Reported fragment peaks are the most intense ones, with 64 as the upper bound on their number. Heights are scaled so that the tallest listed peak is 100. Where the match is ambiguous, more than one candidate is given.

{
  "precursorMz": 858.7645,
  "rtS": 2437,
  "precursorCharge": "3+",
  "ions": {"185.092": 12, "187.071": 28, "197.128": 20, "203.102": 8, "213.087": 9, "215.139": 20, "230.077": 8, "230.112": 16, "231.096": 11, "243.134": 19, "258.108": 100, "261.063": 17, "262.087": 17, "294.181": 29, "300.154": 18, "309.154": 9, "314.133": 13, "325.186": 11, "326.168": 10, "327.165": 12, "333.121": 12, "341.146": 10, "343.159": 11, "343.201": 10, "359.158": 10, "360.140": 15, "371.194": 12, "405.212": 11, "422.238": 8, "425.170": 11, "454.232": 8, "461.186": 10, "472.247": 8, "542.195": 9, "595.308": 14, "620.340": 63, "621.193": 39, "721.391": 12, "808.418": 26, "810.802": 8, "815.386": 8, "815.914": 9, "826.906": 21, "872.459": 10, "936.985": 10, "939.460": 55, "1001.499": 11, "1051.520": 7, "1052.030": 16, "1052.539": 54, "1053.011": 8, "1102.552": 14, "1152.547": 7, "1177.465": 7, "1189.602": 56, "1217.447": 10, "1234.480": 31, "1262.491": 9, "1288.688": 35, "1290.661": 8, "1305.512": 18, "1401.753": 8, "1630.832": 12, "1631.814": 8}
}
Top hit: AGELTTEEIDNIVHIMSTPTQFK
Chance of being right: 99%
Molecular formula: C112H180N28O39S
Calculated mass: 2573.2683 Da
Explained intensity: 72%
Backbone bonds with an ion: 17 of 22
Protein match: 40S ribosomal protein S18, putative (PF3D7_1126200, Q8IIA2)
Protein positions: 58-80
Observed mass: 2573.272 Da
Assignments: y2 294.181; y3 422.238; y5 620.340; y6 721.391; y7 808.418; y8 939.460; y9 1052.539; y10 1189.602; y10++ 595.308; y11 1288.688; y12 1401.753; y14 1630.832; y14++ 815.914; y15++ 872.459; y16++ 936.985; y17++ 1001.499; y18++ 1052.030; y19++ 1102.552; b3 258.108; b4 371.194; b5 472.247; y3-NH3 405.212; b5-H2O 454.232; a3 230.112; internal-TT-H2O 185.092; internal-GE 187.071; internal-LT-H2O 197.128; internal-TT 203.102; internal-TE-H2O 213.087; internal-LT 215.139; internal-DN 230.077; internal-TE 231.096; internal-EL 243.134; internal-GEL 300.154; internal-PTQ-H2O 309.154; internal-PTQ 327.165; internal-IDN 343.159; internal-TEE 360.140; internal-TTEE 461.186

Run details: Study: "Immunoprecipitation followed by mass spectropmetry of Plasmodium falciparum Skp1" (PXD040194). Species: Plasmodium falciparum 3D7. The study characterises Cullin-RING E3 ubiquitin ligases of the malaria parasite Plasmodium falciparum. enzyme=trypsin. Instrument = Q Exactive HF; fragmentation = HCD.